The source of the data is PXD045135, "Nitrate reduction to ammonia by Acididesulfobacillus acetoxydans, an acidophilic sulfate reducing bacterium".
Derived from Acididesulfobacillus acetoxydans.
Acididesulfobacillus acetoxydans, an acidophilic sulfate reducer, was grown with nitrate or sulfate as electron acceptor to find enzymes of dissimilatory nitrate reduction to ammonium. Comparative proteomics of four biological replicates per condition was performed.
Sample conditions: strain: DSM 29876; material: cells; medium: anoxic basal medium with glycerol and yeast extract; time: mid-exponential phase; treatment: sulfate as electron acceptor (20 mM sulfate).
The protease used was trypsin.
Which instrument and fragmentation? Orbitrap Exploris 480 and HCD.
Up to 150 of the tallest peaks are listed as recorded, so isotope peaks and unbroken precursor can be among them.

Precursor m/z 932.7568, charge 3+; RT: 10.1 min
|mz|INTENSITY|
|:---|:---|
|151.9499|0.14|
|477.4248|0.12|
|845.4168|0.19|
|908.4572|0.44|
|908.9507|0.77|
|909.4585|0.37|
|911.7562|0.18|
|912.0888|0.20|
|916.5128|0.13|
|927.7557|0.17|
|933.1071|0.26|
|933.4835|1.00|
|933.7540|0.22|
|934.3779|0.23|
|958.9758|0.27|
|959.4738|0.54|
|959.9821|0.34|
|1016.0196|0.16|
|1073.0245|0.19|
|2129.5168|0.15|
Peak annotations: y8 at 845.4168, y17++ at 908.4572, y18++ +T at 958.9758, y17++ isotope at 908.9507, y17++ 2nd isotope at 909.4585, y18++ isotope at 959.4738, y18++ 2nd isotope at 959.9821
Best candidate: M(+15.99)DNEM(+15.99)NLTPANDTSEKKGIGGEQER
Certainty: tentative
Measured neutral mass: 2795.249 Da